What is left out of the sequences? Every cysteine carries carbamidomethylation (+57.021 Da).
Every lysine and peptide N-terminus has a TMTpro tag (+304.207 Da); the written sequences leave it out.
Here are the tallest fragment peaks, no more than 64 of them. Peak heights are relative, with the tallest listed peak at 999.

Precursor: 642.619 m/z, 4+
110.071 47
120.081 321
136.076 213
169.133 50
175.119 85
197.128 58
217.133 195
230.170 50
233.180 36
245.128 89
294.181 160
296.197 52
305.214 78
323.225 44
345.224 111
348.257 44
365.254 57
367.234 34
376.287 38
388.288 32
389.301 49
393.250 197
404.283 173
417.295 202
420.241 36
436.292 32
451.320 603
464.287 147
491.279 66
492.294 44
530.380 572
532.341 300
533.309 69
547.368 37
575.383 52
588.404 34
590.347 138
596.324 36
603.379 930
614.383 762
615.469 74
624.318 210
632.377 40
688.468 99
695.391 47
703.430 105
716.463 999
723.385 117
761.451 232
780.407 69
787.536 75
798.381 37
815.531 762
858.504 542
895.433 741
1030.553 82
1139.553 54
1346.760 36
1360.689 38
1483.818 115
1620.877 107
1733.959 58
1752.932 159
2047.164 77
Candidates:
1. VQALVPPVVACVGDPFYK (99%)
Modifications: only the fixed ones; Calculated monoisotopic mass: 2566.4478 Da; Backbone bonds with an ion: 11 of 17; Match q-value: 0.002; From protein: Cullin-associated NEDD8-dissociated protein 1 (Cand1, P97536); Location: 517-534; Taxon: Rattus norvegicus; Peptide ends: one end was not made by the enzyme; Stretches of unproven order: P6-V9, A10-V12, G13-D14
Fragment matches:
* 716.463 = b4
* 603.379 = b3
* 614.383 = y2
* 815.531 = b5
* 451.320 = y1
* 858.504 = y4
* 120.081 = imm(F)
* 532.341 = b2
* 761.451 = y3
* 136.076 = imm(Y)
* 624.318 = int. PPVVAC
* 393.250 = int. VPPV
* 217.133 = int. PF-CO
* 404.283 = b1
* 294.181 = int. VPP
* 1752.932 = y13
* 464.287 = int. PPVVA
* 688.468 = a4
* 245.128 = int. PF
* 1030.553 = y6
* 305.214 = cleaved tag
* 787.536 = a5
* 197.128 = int. VP
* 575.383 = a3
* 296.197 = int. PVV
* 169.133 = int. VP-CO
* 376.287 = a1
* 1360.689 = y9
* 367.234 = int. PVVA

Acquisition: Material from Rattus norvegicus was analysed. Sample details: material: hippocampus; time: aged (70 weeks old at start); tmt mix: ethanol gavage and water gavage rats; fraction: 19. Protease for the digest: trypsin. Acquisition instrument: Q Exactive HF.